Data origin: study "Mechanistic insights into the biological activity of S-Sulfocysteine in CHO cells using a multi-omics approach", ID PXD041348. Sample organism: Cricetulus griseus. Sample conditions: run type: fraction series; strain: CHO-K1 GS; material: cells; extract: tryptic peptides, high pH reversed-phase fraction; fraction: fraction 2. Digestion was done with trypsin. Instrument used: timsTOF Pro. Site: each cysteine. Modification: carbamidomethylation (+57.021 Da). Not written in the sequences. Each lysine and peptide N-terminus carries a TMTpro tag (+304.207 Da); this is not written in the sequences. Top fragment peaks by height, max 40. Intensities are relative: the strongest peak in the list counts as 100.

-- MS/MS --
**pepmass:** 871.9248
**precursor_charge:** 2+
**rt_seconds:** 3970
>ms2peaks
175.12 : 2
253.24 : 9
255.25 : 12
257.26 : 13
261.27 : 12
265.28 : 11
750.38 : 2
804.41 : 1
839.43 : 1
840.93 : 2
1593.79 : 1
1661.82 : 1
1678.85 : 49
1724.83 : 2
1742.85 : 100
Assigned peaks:
1742.85	precursor
750.38	b4
175.12	y1
Matches: {"LCGDTTLNNM[Oxidation]QR": "60%", "something unlisted": "40%"}
Measured neutral mass: 1741.835 Da